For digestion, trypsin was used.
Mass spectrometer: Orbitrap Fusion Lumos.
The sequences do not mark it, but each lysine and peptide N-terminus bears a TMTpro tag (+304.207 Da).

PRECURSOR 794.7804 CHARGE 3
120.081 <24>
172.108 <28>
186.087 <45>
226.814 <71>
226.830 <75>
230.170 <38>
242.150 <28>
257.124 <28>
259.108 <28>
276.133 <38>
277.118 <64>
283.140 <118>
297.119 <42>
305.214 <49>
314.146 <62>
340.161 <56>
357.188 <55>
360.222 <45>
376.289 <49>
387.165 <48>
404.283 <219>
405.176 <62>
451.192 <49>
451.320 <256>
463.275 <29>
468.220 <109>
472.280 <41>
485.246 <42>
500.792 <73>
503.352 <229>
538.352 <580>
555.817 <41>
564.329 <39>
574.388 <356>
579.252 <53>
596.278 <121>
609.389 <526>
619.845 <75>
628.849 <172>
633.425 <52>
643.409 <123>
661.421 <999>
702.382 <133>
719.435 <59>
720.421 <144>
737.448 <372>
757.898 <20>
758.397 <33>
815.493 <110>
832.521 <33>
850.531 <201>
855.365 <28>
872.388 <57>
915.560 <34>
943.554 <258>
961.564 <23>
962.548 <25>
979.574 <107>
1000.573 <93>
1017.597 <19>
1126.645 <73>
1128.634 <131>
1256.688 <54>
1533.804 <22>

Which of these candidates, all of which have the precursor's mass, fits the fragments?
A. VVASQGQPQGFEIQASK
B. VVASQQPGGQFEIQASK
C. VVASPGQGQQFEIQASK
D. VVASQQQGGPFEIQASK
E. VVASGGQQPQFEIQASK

Select C (VVASPGQGQQFEIQASK). The b and y ion matches total 12 for A, 13 for B, 16 for C, 12 for D and 13 for E.

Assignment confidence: confident
Labelled peaks: 661.421 b4, 538.352 y2, 609.389 y3, 737.448 y4, 574.388 b3, 943.554 b7, 451.320 y1, 503.352 b2, 404.283 b1, 850.531 y5, 720.421 y4-17, 1128.634 b9, 643.409 b4-18, 596.278 internal PGQGQQ, 283.140 internal PGQ, 815.493 b6, 468.220 internal PGQGQ, 979.574 y6, 1000.573 b8, 1126.645 y7, 277.118 internal FE, 314.146 internal QGQ, 405.176 internal QFE, 719.435 y4-18, 340.161 internal PGQG, 1256.688 b10, 633.425 a4, 376.289 a1, 305.214 tag ion, 387.165 internal QFE-18, 360.222 y4-18^2, 186.087 internal GQ, 276.133 internal QF, 915.560 a7, 832.521 y5-18, 242.150 internal IQ, 257.124 internal QQ, 259.108 internal FE-18, 962.548 y6-17, 120.081 immonium F, 961.564 y6-18